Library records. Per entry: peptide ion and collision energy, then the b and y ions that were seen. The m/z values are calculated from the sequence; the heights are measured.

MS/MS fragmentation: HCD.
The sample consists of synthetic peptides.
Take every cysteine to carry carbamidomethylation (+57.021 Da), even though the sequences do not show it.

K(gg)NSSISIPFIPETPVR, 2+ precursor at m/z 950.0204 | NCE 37
175.119[10] <y1>|274.187[1] <y2>|
357.188[10] <b2>|371.240[10] <y3>|
444.220[6] <b3>|472.288[24] <y4>|
531.252[2] <b4>|644.336[4] <b5>|
698.383[47] <y6>|731.368[2] <b6>|
811.467[4] <y7>|844.452[2] <b7>|
958.536[5] <y8>|1055.588[100] <y9>|
1168.672[8] <y10>|1255.704[29] <y11>|
1368.789[4] <y12>|1455.821[5] <y13>|
1542.853[9] <y14>|1656.896[2] <y15>

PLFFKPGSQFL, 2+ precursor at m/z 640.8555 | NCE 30
132.102[8] <y1>|211.144[100] <b2>|
279.170[26] <y2>|358.213[33] <b3>|
501.774[9] <b9^2+>|505.281[9] <b4>|
575.308[7] <b10^2+>|633.376[8] <b5>|
648.335[74] <y6>|776.430[20] <y7>|
787.450[1] <b7>|874.482[3] <b8>|
923.499[24] <y8>|1002.541[14] <b9>|
1070.567[58] <y9>|1149.609[2] <b10>|
1183.651[16] <y10>

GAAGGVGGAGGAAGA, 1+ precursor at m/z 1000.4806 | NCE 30
257.124[55] <b4>|314.146[80] <b5>|
413.214[49] <b6>|470.236[44] <b7>|
474.231[41] <y7>|527.257[50] <b8>|
531.252[63] <y8>|588.274[100] <y9>|
598.294[66] <b9>|655.316[70] <b10>|
712.337[71] <b11>|783.374[77] <b12>|
801.385[35] <y12>|854.411[51] <b13>|
911.433[24] <b14>

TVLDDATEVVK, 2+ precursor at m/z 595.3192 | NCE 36
147.113[14] <y1>|201.123[100] <b2>|
246.181[17] <y2>|345.250[21] <y3>|
474.292[14] <y4>|575.340[14] <y5>|
646.377[17] <y6>|716.346[3] <b7>|
761.404[28] <y7>|876.431[48] <y8>|
989.515[69] <y9>

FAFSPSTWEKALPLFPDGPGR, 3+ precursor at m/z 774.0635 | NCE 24
219.113[33] <b2>|299.651[12] <y6^2+>|
366.181[14] <b3>|373.185[9] <y7^2+>|
386.215[21] <y4>|453.213[18] <b4>|
478.253[47] <y9^2+>|501.242[4] <y5>|
534.795[4] <y10^2+>|598.294[56] <y6>|
626.803[25] <b11^2+>|634.362[2] <y12^2+>|
683.346[12] <b12^2+>|698.883[2] <y13^2+>|
731.872[7] <b13^2+>|738.346[2] <b7>|
745.363[23] <y7>|788.414[5] <b14^2+>|
791.922[4] <y14^2+>|842.446[4] <y15^2+>|
858.447[7] <y8>|861.948[5] <b15^2+>|
885.962[5] <y16^2+>|934.489[70] <y17^2+>|
955.500[100] <y9>|978.005[35] <y18^2+>|
1051.539[47] <y19^2+>|1053.468[4] <b9>|
1068.584[4] <y10>|1087.057[9] <y20^2+>|
1139.621[4] <y11>|1252.600[11] <b11>|
1267.716[2] <y12>|1365.684[19] <b12>

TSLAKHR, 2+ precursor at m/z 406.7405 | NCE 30
175.119[44] <y1>|189.087[28] <b2>|
256.159[12] <y4^2+>|302.171[11] <b3>|
312.178[32] <y2>|312.701[52] <y5^2+>|
356.217[45] <y6^2+>|373.208[2] <b4>|
440.273[39] <y3>|511.310[100] <y4>|
624.394[53] <y5>|711.426[18] <y6>

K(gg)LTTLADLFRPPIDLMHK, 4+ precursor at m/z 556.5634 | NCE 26
147.113[2] <y1>|264.652[2] <y4^2+>|
284.172[2] <y2>|322.165[1] <y5^2+>|
336.208[3] <b5^2+>|356.229[6] <b2>|
371.727[4] <b6^2+>|415.212[2] <y3>|
425.247[3] <b10^3+>|429.240[5] <b7^2+>|
456.260[9] <y11^3+>|457.277[4] <b3>|
475.760[2] <y8^2+>|485.782[3] <b8^2+>|
494.603[9] <y12^3+>|518.282[12] <y13^3+>|
528.296[9] <y4>|553.811[6] <y9^2+>|
555.976[6] <y14^3+>|558.325[27] <b4>|
559.316[7] <b9^2+>|589.659[2] <y15^3+>|
603.680[1] <b15^3+>|627.345[65] <y10^2+>|
637.367[7] <b10^2+>|643.323[10] <y5>|
671.409[43] <b5>|683.887[38] <y11^2+>|
685.893[2] <b11^2+>|734.420[2] <b12^2+>|
741.400[100] <y12^2+>|776.919[58] <y13^2+>|
833.461[8] <y14^2+>|848.475[5] <b14^2+>|
857.473[20] <b7>|883.985[2] <y15^2+>|
905.017[2] <b15^2+>|950.513[2] <y8>|
970.557[2] <b8>

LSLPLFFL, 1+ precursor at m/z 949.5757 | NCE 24
411.260[5] <b4>|426.239[4] <y3>|
524.344[10] <b5>|636.376[100] <y5>|
671.413[22] <b6>|749.460[14] <y6>|
818.481[14] <b7>

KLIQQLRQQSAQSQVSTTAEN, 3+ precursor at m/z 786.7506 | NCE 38
133.061[100] <y1>|242.186[12] <b2>|
262.103[16] <y2>|333.140[9] <y3>|
355.270[19] <b3>|434.188[4] <y4>|
483.329[3] <b4>|568.849[14] <b9^2+>|
612.365[23] <b10^2+>|647.883[37] <b11^2+>|
711.912[59] <b12^2+>|755.428[42] <b13^2+>|
819.458[44] <b14^2+>|868.992[10] <b15^2+>|
880.573[9] <b7>|912.508[4] <b16^2+>|
1008.631[9] <b8>|1136.690[10] <b9>|
1294.759[9] <b11>